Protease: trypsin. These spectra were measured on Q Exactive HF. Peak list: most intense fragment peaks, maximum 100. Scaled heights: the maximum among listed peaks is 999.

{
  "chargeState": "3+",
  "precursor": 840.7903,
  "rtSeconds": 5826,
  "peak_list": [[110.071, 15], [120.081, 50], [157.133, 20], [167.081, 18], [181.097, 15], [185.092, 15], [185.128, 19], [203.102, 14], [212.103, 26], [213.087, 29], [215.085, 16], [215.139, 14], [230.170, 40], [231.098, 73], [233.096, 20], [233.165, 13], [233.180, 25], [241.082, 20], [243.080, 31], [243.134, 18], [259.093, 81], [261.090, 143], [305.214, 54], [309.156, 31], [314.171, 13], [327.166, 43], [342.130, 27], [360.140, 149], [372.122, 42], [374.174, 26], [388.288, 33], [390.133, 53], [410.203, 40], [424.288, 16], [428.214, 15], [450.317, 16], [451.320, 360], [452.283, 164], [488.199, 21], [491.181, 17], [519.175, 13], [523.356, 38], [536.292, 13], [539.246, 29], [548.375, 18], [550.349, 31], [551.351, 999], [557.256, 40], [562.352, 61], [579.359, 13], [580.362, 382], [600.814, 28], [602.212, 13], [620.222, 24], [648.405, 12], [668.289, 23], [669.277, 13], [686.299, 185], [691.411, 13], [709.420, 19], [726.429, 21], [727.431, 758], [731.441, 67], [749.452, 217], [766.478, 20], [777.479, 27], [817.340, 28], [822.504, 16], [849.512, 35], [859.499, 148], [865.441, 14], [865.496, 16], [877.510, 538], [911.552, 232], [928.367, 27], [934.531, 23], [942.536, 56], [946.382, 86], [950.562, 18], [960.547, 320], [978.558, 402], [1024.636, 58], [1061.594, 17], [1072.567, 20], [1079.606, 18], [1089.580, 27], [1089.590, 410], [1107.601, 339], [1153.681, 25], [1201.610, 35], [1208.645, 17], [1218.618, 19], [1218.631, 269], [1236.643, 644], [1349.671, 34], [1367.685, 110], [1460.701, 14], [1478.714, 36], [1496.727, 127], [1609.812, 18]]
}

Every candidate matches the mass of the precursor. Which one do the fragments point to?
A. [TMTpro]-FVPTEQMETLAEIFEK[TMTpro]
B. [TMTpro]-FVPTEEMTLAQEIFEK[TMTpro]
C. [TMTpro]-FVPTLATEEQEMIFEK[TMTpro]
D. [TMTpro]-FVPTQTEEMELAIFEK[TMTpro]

Selected: D, [TMTpro]-FVPTQTEEMELAIFEK[TMTpro]. Match counts for b and y ions: 9 for A, 7 for B, 7 for C and 17 for D.

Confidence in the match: very strong
Peak annotations: 451.32: y1 | 580.36: y2 | 727.43: y3 | 911.55: y5 | 1024.64: y6 | 1153.68: y7 | 452.28: b1 | 551.35: b2 | 648.41: b3 | 749.45: b4 | 877.51: b5 | 978.56: b6 | 1107.60: b7 | 1236.64: b8 | 1367.69: b9 | 1496.73: b10 | 1609.81: b11 | 562.35: y2-H2O | 709.42: y3-H2O | 822.50: y4-H2O | 731.44: b4-H2O | 859.50: b5-H2O | 960.55: b6-H2O | 1089.59: b7-H2O | 1218.63: b8-H2O | 1349.67: b9-H2O | 1478.71: b10-H2O | 424.29: a1 | 523.36: a2 | 849.51: a5 | 950.56: a6 | 1079.61: a7 | 1208.65: a8 | 157.13: internal LA-CO | 185.13: internal LA | 203.10: internal TE-CO | 213.09: internal TE-H2O | 215.14: internal EL-CO | 231.10: internal TE | 233.10: internal EM-CO | 241.08: internal EE-H2O | 243.08: internal EM-H2O | 243.13: internal EL | 259.09: internal EE | 261.09: internal EM | 309.16: internal PTQ-H2O | 314.17: internal ELA | 327.17: internal PTQ | 342.13: internal TEE-H2O | 360.14: internal TEE | 372.12: internal EEM-H2O | 374.17: internal MEL | 390.13: internal EEM | 428.21: internal PTQT | 488.20: internal QTEE | 491.18: internal TEEM | 519.18: internal EEME | 557.26: internal PTQTE | 686.30: internal PTQTEE | 120.08: imm F | 305.21: intact tag